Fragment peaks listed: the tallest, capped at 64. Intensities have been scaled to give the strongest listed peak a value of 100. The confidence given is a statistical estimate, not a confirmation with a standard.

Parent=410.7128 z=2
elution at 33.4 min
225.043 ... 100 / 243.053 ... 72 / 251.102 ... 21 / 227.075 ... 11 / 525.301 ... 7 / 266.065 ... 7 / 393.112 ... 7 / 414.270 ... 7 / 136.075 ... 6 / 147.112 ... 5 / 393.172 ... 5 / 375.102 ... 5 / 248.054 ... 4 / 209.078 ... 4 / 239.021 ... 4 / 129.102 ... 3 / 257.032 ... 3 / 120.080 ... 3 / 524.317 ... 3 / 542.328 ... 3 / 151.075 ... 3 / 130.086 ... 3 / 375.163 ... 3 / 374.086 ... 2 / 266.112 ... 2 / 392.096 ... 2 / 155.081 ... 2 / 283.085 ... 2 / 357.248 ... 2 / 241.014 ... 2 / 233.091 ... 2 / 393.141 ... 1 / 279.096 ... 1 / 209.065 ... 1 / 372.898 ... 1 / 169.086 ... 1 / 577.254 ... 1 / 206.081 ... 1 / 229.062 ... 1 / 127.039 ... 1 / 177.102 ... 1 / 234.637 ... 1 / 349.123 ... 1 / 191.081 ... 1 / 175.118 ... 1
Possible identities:
#1 DYQGPLK: 0.99
Formula: C37H57N9O12
Mass error: -2.0 ppm
Cleavages seen: 4 of 6
Source protein: ATP-citrate synthase (ACLY, P53396)
Species: Homo sapiens
Order not fixed by the main ion series: D1-Y2, P5-L6
Fragment ions:
a2 251.102
y5-NH3 525.301
y4 414.270
imm. Y 136.075
y1 147.112
y1-H2O 129.102
y5 542.328
y1-NH3 130.086
y3 357.248
b2 279.096

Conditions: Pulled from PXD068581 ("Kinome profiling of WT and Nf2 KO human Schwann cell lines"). The sample was taken from Homo sapiens. Sample details: strain: hTERT ipn02.3 2lambda Schwann cell line; material: cultured Schwann cells; genotype: NF2 knockout; clone: NF2 knockout clone 3; medium: DMEM with 10% fetal bovine serum; extract: multiplexed kinase inhibitor bead (MIB) enrichment. Digested with trypsin. Instrument: Q Exactive HF; fragmentation: HCD.